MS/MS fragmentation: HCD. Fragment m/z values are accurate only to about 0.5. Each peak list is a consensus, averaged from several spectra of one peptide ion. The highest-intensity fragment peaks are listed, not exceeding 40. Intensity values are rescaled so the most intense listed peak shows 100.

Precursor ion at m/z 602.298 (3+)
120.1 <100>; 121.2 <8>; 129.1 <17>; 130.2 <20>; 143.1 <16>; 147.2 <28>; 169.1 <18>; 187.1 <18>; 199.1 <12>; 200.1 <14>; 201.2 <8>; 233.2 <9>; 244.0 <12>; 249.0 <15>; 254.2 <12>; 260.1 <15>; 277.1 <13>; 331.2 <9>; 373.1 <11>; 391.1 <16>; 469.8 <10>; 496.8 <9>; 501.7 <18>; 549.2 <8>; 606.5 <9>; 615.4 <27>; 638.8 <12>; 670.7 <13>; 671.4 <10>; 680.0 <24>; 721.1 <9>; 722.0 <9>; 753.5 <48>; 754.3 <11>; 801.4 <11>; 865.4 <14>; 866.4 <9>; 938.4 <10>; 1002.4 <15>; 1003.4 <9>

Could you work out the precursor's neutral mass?
It is 1803.872 Da, since (m/z − 1.00728) × 3 gives that value.

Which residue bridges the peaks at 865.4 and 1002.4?
The step is 137.0; histidine (H) has residue mass 137.1 and matches it.

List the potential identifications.
1. EGIFENIHTM[+15.9949]EDLLK: 99%

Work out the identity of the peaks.
y1: 147.2
y2: 260.1
y3: 373.1
y7: 865.4
y8: 1002.4
y8²⁺: 501.7
y10²⁺: 615.4
y11²⁺: 680.0
y12²⁺: 753.5
b2: 187.1
y1-H2O: 129.1
b2-H2O: 169.1
Imm-F: 120.1
y7 isotope: 866.4
y8 isotope: 1003.4